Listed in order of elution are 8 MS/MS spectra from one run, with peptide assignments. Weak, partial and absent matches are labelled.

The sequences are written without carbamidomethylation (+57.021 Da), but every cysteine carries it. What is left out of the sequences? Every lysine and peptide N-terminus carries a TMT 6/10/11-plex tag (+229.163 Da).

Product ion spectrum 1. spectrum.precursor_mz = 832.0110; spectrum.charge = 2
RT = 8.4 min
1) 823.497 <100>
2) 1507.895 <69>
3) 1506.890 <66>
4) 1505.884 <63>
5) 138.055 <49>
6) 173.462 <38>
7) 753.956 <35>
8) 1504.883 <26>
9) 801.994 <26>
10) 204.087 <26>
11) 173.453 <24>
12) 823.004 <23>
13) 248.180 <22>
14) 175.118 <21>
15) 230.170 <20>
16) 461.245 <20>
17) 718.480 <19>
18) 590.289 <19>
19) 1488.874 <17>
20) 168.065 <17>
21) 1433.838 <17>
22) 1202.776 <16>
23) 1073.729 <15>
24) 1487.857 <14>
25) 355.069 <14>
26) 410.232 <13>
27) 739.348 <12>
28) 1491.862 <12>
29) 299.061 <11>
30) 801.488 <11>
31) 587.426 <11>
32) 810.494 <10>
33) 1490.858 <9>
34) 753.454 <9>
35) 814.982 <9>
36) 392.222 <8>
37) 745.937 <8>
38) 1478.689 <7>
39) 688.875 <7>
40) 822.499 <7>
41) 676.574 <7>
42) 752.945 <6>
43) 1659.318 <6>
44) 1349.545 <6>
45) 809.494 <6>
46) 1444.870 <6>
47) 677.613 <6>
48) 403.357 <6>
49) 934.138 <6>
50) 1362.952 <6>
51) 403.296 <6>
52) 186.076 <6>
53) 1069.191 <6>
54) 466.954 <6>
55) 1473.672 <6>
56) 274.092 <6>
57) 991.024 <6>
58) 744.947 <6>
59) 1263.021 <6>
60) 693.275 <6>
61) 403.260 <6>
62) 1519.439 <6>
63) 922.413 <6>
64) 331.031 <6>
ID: KKEENATR (strong)
Bonds covered: 4 of 7
Observed mass: 1662.007 Da
Labelled peaks: 175.118 [y1] | 230.170 [tag ion] | 461.245 [y4] | 587.426 [b1] | 590.289 [y5] | 744.947 [b7^2+] | 823.004 [parent-18^2+] | 823.497 [parent-17^2+] | 1073.729 [b3] | 1202.776 [b4] | 1488.874 [b7]

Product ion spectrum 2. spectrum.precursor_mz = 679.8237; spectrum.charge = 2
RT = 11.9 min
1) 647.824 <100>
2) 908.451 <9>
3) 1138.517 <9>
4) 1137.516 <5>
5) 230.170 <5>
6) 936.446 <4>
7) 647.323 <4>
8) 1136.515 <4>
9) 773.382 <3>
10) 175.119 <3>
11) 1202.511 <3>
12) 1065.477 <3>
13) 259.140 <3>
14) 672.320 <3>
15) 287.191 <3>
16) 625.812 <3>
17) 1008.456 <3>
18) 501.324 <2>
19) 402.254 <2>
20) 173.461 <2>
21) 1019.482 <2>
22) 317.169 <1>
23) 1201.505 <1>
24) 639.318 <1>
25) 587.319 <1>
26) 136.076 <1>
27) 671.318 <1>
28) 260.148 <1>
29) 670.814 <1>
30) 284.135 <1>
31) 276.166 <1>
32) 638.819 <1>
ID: GPCQTYM[Oxidation]TR (strong)
Bonds covered: 5 of 8
Observed mass: 1357.633 Da
Labelled peaks: 136.076 [Y immonium] | 175.119 [y1] | 230.170 [tag ion] | 259.140 [y2-17] | 276.166 [y2] | 287.191 [b1] | 647.824 [parent-64^2+] | 670.814 [parent-18^2+] | 671.318 [parent-18^2+ isotope] | 773.382 [b5] | 908.451 [a6] | 936.446 [b6] | 1008.456 [y8-64] | 1019.482 [b7-64] | 1065.477 [b7-18]

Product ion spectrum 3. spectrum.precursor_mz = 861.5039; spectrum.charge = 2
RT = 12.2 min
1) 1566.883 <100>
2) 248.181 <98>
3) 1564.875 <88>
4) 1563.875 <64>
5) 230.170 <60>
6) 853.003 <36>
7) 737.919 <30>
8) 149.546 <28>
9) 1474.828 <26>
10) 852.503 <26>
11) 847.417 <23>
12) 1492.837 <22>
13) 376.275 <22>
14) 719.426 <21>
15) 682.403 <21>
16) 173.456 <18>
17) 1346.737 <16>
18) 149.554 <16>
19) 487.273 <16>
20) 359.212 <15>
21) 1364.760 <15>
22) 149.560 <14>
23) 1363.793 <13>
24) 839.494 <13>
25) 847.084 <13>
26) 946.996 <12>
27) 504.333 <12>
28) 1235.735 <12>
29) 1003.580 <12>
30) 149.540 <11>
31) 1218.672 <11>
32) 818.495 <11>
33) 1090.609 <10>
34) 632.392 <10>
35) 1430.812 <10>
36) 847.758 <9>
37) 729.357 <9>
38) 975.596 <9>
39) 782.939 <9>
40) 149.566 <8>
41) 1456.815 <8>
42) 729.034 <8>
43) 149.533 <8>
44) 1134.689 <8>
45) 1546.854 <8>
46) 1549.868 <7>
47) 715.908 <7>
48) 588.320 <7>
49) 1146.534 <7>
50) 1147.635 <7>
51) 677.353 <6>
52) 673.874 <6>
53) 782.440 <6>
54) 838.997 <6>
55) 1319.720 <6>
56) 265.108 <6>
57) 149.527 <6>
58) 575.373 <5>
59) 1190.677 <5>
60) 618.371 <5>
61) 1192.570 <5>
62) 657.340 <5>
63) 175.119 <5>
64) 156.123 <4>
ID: unknown
Observed mass: 1720.993 Da

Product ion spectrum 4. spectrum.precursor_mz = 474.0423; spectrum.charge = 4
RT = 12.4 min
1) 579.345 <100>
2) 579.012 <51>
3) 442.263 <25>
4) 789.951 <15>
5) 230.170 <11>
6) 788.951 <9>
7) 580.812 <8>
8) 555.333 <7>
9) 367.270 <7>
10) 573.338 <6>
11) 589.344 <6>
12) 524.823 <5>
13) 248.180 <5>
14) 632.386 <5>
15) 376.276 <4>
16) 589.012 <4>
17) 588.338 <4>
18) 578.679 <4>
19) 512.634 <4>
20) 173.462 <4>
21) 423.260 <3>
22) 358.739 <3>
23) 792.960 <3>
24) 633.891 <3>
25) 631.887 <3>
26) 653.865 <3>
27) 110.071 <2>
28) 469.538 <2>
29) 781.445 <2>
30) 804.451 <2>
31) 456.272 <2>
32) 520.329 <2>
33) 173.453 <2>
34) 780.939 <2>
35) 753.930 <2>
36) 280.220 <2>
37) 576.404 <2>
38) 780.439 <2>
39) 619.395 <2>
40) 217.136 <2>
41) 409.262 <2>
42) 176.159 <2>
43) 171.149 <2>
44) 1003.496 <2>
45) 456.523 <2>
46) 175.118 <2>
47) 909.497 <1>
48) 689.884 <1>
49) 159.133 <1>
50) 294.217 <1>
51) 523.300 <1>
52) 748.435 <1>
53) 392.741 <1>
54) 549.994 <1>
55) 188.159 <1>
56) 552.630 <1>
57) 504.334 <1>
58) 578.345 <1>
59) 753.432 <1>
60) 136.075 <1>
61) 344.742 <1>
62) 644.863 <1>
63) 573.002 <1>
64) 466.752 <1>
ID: KEEAEDKK (strong)
Bonds covered: 6 of 7
Observed mass: 1892.140 Da
Labelled peaks: 230.170 [tag ion] | 294.217 [b1^2+] | 358.739 [b2^2+] | 367.270 [y2^2+] | 376.276 [y1] | 423.260 [b3^2+] | 469.538 [parent-18^4+] | 523.300 [b5^2+] | 524.823 [y5^2+] | 580.812 [b6^2+] | 589.344 [y6^2+] | 644.863 [y7-18^2+] | 653.865 [y7^2+]

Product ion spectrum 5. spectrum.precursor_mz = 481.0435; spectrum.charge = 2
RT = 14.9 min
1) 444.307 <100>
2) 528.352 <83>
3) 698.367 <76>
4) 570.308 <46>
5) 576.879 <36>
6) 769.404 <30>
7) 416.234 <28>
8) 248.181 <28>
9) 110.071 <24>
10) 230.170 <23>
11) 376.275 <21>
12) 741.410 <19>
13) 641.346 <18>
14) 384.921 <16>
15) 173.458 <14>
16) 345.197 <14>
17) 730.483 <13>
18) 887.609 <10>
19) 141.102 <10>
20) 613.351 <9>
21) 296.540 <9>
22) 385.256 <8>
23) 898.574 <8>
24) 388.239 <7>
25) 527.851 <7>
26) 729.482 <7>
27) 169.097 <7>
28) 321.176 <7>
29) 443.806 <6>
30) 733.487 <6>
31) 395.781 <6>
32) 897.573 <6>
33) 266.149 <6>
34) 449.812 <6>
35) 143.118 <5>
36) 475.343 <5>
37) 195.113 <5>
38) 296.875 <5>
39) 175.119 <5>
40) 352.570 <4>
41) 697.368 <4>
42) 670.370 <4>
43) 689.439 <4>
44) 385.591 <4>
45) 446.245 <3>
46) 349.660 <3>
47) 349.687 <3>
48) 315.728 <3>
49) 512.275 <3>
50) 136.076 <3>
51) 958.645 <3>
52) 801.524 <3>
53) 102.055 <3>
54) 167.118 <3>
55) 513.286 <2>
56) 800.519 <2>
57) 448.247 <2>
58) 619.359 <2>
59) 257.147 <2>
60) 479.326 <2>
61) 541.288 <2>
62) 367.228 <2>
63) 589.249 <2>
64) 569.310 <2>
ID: no peptide assigned
Observed mass: 960.072 Da

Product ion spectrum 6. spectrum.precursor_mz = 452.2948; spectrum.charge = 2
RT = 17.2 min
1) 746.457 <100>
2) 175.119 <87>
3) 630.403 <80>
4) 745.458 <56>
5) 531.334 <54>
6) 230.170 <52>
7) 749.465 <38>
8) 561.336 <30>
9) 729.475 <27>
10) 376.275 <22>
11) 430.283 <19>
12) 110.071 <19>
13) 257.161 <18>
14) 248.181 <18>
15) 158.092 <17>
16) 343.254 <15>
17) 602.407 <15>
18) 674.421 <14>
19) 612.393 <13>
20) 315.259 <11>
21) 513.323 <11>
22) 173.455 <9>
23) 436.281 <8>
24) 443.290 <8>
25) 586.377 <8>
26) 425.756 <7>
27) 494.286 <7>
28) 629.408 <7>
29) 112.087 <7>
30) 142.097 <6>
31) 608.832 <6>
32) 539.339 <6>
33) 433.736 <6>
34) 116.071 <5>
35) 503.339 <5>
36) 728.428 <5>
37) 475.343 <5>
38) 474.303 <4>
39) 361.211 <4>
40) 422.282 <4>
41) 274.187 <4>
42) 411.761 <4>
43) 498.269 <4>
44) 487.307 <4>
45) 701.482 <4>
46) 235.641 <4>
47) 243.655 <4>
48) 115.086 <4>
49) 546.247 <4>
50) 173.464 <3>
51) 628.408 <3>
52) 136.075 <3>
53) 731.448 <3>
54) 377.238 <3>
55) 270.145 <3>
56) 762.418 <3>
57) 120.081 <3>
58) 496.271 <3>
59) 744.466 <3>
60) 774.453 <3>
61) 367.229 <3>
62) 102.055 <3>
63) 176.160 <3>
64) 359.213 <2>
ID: none found
Observed mass: 902.575 Da

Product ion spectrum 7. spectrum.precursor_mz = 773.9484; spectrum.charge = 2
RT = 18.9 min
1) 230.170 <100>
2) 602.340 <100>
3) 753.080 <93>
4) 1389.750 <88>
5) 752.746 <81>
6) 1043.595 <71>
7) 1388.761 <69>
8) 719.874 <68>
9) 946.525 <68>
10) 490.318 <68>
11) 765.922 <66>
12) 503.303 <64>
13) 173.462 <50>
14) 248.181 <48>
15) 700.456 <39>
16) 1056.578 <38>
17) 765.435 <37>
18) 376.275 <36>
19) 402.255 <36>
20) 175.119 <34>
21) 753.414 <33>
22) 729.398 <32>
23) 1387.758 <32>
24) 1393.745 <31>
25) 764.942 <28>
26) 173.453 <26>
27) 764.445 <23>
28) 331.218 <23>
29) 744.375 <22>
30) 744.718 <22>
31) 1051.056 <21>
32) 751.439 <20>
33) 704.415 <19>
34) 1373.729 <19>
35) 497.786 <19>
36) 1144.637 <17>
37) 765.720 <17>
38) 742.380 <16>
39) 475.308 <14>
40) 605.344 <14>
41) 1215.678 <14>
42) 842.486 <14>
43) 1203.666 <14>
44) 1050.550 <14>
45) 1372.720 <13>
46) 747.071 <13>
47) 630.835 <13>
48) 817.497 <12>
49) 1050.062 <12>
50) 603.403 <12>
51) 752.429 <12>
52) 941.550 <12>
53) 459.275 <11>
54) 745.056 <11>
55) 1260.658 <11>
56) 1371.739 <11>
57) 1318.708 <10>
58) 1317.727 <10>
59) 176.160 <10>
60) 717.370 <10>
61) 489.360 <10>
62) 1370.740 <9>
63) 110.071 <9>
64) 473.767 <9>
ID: TATPEIVDNK selected as M+1 (strong)
Bonds covered: 8 of 9
Observed mass: 1545.882 Da (M+1 peak)
Labelled peaks: 230.170 [tag ion] | 331.218 [b1] | 376.275 [y1] | 402.255 [b2] | 475.308 [a3] | 490.318 [y2] | 503.303 [b3] | 605.344 [y3] | 704.415 [y4] | 729.398 [b5] | 764.445 [parent-18^2+] | 764.942 [parent-18^2+ isotope] | 817.497 [y5] | 842.486 [b6] | 941.550 [b7] | 1043.595 [y7] | 1056.578 [b8] | 1144.637 [y8] | 1215.678 [y9]

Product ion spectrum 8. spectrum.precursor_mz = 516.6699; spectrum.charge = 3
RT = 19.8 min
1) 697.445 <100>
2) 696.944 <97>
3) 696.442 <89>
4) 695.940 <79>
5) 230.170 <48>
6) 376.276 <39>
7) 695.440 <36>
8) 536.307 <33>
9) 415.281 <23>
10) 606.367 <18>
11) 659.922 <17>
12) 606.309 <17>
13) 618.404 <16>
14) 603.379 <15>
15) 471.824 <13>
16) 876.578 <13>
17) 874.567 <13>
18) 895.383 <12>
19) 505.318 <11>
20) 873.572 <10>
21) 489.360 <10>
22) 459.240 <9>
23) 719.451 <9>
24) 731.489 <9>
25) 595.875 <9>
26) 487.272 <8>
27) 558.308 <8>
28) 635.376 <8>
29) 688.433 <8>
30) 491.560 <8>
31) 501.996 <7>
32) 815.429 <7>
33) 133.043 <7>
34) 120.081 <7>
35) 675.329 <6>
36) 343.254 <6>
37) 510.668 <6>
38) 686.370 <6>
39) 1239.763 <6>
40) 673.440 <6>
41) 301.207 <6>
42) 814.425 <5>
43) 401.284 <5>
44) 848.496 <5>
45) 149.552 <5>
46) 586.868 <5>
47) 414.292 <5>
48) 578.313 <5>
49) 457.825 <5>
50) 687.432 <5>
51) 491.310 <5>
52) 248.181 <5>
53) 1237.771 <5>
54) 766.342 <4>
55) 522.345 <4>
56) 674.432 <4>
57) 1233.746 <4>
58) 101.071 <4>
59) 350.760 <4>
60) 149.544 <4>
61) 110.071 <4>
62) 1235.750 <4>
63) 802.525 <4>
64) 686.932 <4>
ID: LKEITEK (strong)
Bonds covered: 6 of 6
Observed mass: 1546.988 Da
Labelled peaks: 230.170 [tag ion] | 343.254 [b1] | 350.760 [b2^2+] | 376.276 [y1] | 415.281 [b3^2+] | 471.824 [b4^2+] | 505.318 [y2] | 510.668 [parent-18^3+] | 522.345 [b5^2+] | 586.868 [b6^2+] | 603.379 [y6^2+] | 606.367 [y3] | 719.451 [y4] | 848.496 [y5]

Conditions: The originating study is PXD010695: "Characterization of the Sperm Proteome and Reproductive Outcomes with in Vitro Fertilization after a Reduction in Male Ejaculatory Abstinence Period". Species: Homo sapiens. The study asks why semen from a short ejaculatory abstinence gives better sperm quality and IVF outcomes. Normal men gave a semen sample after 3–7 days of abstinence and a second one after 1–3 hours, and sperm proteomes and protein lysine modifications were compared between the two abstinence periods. The sample: material: sperm from semen; clinical group: normal. Digestion: trypsin. Mass spectrometer: Orbitrap Fusion. Fragmentation method: HCD.